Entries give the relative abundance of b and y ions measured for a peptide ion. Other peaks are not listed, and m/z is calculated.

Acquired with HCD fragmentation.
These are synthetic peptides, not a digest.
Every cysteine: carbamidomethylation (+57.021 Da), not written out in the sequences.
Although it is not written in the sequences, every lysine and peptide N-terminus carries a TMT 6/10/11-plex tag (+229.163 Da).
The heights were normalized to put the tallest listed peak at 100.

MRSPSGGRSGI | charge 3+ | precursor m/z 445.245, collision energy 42
132.10  25 "y1"
189.12  20 "y2"
259.16  100 "b2(2+)"
276.16  5 "y3"
302.68  13 "b3(2+)"
361.21  51 "b1"
365.70  10 "y8(2+)"
394.72  7 "b5(2+)"
423.23  12 "b6(2+)"
432.26  3 "y4"
451.74  23 "b7(2+)"
487.26  5 "y10(2+)"
489.28  11 "y5"
529.79  2 "b8(2+)"
546.30  63 "y6"
633.33  94 "y7"
730.38  59 "y8"
817.42  21 "y9"
902.47  6 "b7"

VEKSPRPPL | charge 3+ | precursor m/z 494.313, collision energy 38
229.15  56 "y2"
326.21  100 "y3"
329.24  12 "b1"
408.27  21 "b3(2+)"
451.79  59 "b4(2+)"
458.28  8 "b2"
482.31  1 "y4"
500.32  13 "b5(2+)"
512.33  12 "y7(2+)"
576.85  21 "y8(2+)"
578.37  21 "b6(2+)"
579.36  12 "y5"
626.89  15 "b7(2+)"
666.39  9 "y6"

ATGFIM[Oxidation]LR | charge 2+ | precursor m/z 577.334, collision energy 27
175.12  100 "y1"
288.20  18 "y2"
301.21  86 "b1"
402.26  33 "b2"
459.28  10 "b3"
548.32  9 "y4"
606.34  47 "b4"
719.43  72 "b5"
752.41  22 "y6"
853.46  37 "y7"
866.46  57 "b6"
979.55  29 "b7"